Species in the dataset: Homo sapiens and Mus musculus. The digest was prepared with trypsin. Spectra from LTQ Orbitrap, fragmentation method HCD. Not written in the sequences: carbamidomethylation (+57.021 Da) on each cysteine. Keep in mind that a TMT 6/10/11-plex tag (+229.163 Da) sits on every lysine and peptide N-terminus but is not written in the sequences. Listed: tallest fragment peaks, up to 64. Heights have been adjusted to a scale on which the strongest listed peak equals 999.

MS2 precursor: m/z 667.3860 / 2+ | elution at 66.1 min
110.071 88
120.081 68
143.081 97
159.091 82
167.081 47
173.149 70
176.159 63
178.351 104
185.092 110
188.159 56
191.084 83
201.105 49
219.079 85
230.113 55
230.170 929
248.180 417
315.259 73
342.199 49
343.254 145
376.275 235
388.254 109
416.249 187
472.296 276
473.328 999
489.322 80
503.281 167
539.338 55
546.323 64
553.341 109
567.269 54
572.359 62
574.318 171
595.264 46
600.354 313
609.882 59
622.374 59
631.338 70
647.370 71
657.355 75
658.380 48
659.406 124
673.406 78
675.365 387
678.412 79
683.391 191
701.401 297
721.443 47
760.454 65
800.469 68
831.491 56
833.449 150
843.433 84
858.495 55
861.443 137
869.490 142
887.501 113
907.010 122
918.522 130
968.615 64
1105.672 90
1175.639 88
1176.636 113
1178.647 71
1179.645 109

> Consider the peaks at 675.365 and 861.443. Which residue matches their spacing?
The spacing comes out at 186.078. That corresponds to tryptophan (W), residue mass 186.079.

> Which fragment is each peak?
  376.275 y(1) +K
  473.328 y(2) +P
  659.406 y(3) +W
  760.454 y(4) +T
  831.491 y(5) +A
  918.522 y(6) +S
  416.249 b(1) +W
  503.281 b(2) +S
  574.318 b(3) +A
  675.365 b(4) +T
  861.443 b(5) +W
  657.355 b(4)-H2O
  843.433 b(5)-H2O
  388.254 a(1)
  546.323 a(3)
  647.370 a(4)
  833.449 a(5)
  658.380 parent-H2O 2+
  159.091 imm W
  230.170 tag ion

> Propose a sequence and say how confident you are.
WSATWPK (confidence 0.99)

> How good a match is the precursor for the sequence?
m/z calculated: 667.3871. Resulting error: -1.6 ppm.